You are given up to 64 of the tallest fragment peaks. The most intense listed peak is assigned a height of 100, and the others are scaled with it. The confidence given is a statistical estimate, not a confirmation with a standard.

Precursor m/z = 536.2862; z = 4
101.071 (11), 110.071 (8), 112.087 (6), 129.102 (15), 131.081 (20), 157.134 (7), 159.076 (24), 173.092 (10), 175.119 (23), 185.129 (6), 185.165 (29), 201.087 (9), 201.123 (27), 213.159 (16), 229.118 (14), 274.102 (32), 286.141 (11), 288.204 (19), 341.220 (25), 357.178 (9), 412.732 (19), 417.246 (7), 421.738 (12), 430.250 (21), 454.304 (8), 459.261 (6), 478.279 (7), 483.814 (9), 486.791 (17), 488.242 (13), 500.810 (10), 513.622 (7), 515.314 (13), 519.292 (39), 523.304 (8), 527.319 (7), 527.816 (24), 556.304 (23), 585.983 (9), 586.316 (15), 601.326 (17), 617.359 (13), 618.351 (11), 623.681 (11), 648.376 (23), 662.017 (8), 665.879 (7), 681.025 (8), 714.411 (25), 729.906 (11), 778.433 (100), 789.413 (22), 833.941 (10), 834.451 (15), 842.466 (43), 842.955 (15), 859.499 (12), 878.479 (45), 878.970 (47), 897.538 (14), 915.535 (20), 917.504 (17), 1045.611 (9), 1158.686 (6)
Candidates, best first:
  TGDLAEPYHLKKGDTVEIR [very strong, 99%]
Mods: none
Precursor error: +1.9 ppm
Matched intensity: 56%
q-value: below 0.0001
Observed mass: 2141.116 Da
Residues whose order the peaks leave open: G13-D14, T15-V16
Annotation: 110.071 [H immonium], 112.087 [R-NH3 immonium], 131.081 [a2], 157.134 [LA-CO internal], 159.076 [b2], 173.092 [AE-CO internal], 175.119 [y1], 185.129 [LA internal], 201.087 [AE internal], 201.123 [TV internal], 229.118 [DL internal], 274.102 [b3], 286.141 [GDL internal], 288.204 [y2], 357.178 [GDLA internal], 417.246 [y3], 459.261 [y8(2+)], 519.292 [y13(3+)], 523.304 [y9(2+)], 585.983 [y15(3+)], 586.316 [y15(3+) 13C], 617.359 [y5], 623.681 [y16(3+)], 648.376 [y11(2+)], 662.017 [y17(3+)], 681.025 [y18(3+)], 729.906 [y12(2+)], 778.433 [y13(2+)], 789.413 [y7], 833.941 [y14-H2O(2+)], 834.451 [y14-NH3(2+)], 842.955 [y14(2+)], 878.479 [y15(2+)], 917.504 [y8], 1045.611 [y9], 1158.686 [y10]

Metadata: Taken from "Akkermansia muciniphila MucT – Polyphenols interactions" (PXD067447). The sample was obtained from Akkermansia muciniphila ATCC BAA-835. Experimental condition: strain: MucT (ATCC BAA-835); material: cells; medium: basal medium; treatment: vehicle control; time: 12 h. The protease used was trypsin. Note that the data were acquired on Orbitrap Exploris 480 with HCD fragmentation.